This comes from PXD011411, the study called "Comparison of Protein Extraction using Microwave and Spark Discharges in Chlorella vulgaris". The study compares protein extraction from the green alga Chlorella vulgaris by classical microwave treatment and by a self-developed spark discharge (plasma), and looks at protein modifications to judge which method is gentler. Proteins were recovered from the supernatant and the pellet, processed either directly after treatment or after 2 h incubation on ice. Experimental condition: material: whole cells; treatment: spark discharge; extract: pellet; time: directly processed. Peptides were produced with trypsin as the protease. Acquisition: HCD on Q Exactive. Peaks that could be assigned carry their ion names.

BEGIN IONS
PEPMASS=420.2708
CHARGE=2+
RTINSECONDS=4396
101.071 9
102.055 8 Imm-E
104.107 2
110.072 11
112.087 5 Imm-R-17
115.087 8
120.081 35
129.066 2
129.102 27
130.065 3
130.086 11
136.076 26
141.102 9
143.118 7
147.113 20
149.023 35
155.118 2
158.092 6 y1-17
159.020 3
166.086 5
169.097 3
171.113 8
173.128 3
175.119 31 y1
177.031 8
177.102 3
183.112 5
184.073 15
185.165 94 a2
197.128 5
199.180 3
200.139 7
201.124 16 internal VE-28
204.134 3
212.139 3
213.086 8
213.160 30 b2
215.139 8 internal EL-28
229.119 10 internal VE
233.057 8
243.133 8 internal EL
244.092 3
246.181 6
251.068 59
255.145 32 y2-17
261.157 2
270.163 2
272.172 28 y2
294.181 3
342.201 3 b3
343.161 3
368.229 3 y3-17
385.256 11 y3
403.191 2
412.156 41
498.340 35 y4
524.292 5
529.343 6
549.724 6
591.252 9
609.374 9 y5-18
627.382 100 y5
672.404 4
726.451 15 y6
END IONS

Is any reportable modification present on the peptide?
None.

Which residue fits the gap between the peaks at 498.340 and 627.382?
The step is 129.042; glutamate (E) has residue mass 129.043 and matches it.

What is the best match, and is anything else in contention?
LVELIPR (99%)

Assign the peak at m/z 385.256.
Identity of m/z 385.256: y3 - the last 3 residues (IPR), charge 1+.

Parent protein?
Uncharacterized protein (D9Q98_006653, A0A9D4TKJ5), residues 172 to 178.